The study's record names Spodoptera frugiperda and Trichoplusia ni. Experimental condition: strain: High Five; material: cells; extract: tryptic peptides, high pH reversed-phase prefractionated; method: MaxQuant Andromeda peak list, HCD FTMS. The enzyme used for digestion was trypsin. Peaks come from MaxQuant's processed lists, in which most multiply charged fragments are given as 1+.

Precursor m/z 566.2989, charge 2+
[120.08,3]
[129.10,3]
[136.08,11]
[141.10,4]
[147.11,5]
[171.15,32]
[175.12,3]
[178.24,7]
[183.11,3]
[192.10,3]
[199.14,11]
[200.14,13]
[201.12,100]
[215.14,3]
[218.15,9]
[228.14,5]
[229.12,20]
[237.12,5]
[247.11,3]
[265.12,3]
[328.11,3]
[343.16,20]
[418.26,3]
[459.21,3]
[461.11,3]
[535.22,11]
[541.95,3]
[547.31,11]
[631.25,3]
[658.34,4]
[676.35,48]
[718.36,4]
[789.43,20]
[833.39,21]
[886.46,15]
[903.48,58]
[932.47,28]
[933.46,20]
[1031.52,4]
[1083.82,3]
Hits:
1) DINIEESIAK (0.99)
Formula: C48H82N12O19 | Calculated mass: 1130.5819 Da | Error: +1.2 ppm | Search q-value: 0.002 | Taxon: Trichoplusia ni | Measured neutral mass: 1130.583 Da | Order not fixed by the main ion series: D1-I2, S7-I8
Marked peaks: y1 = 147.11 | y2 = 218.15 | y4 = 418.26 | y5 = 547.31 | y6 = 676.35 | y7 = 789.43 | y8 = 903.48 | b2 = 229.12 | b3 = 343.16 | y1-H2O = 129.10 | y2-H2O = 200.14 | y6-H2O = 658.34 | y8-NH3 = 886.46 | a2 = 201.12 | internal IN = 228.14